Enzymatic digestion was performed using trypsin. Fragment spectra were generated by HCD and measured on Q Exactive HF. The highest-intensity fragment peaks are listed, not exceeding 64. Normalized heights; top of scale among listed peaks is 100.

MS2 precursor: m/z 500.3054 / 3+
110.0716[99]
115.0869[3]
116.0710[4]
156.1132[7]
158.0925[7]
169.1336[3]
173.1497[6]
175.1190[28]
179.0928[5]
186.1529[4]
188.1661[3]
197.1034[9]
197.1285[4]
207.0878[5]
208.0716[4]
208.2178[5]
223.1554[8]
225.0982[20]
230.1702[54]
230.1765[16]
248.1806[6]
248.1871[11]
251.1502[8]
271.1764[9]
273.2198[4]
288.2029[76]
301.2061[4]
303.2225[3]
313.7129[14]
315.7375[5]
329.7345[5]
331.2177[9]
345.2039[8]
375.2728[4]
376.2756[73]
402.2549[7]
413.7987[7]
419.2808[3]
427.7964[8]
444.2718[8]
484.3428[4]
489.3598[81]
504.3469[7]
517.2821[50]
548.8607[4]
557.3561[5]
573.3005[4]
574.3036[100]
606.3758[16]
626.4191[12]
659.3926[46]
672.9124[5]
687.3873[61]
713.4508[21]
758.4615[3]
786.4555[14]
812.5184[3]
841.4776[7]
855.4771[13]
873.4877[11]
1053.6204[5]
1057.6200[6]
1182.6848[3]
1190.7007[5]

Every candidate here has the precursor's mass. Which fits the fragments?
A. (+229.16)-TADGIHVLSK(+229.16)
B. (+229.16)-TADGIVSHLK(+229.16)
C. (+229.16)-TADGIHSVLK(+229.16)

Final answer: B, (+229.16)-TADGIVSHLK(+229.16). The matched b and y ions number 7 for A, 13 for B and 8 for C.

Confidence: almost certain
Identified fragments: {"y1": 376.28, "y2": 489.36, "y3": 626.42, "y3(2+)": 313.71, "y4": 713.45, "y5": 812.52, "b1": 331.22, "b2": 402.25, "b3": 517.28, "b4": 574.30, "b5": 687.39, "b6": 786.46, "b7": 873.49, "b7-H2O": 855.48, "a1": 303.22, "a5": 659.39, "a6": 758.46, "SH-CO internal": 197.10, "SH-H2O internal": 207.09, "HL-CO internal": 223.16, "SH internal": 225.10, "HL internal": 251.15, "imm H": 110.07, "tag ion": 230.17}